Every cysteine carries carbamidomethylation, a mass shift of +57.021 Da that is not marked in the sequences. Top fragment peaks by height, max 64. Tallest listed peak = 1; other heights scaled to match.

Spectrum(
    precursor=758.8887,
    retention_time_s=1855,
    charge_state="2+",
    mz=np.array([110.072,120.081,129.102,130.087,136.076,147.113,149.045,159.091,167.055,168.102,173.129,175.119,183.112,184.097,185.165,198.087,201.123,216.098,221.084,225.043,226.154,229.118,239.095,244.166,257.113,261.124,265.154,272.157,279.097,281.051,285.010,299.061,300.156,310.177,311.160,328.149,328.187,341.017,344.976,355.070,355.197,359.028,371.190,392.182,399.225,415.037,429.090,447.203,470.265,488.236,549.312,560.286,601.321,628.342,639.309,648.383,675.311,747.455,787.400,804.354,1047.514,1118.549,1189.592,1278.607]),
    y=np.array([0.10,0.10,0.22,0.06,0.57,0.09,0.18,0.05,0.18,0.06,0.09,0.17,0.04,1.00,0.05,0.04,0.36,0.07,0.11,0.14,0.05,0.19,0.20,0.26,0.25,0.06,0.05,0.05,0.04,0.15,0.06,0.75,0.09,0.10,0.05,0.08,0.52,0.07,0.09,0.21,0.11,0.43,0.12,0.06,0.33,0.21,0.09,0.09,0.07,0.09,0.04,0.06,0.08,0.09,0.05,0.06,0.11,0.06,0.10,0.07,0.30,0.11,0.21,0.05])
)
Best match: VK[Succinyl]AAPYWLDEPK
Match probability: 99%
Could also be: none in contention
Modifications: succinylation on K2 | Formula: C72H105N15O21 | Calculated monoisotopic mass: 1515.7609 Da | Precursor mass error: +1.3 ppm | Matched intensity: 38% | Cleavages seen: 8 of 11 | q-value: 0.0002 | Organism: Mus musculus | Neutral mass: 1515.763 Da | Residues whose order the peaks leave open: V1-K2, P5-Y6, D9-E10
Peak labels: {"y1+": 147.113, "y2+": 244.166, "y4+": 488.236, "y5+": 601.321, "y6+": 787.400, "y8+": 1047.514, "y9+": 1118.549, "y10+": 1189.592, "b2+": 328.187, "b3+": 399.225, "b4+": 470.265, "y1-H2O+": 129.102, "y1-NH3+": 130.087, "y2-H2O+": 226.154, "y3-H2O+": 355.197, "b2-H2O+": 310.177, "b2-NH3+": 311.160, "int(K[Succinyl]AA)": 371.190, "int(PYW)": 447.203, "int(PYWL)": 560.286, "int(PYWLD)": 675.311, "int(PYWLDE)": 804.354, "immonium Y": 136.076, "immonium W": 159.091}

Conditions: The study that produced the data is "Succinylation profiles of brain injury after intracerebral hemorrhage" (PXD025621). The sample was sourced from Mus musculus. The sample: strain: C57BL/6; material: brain tissue; treatment: sham (saline injection); time: 3 days after surgery; extract: succinyllysine-enriched peptides. Enzymatic digestion was performed using trypsin. These are HCD spectra acquired on Q Exactive HF.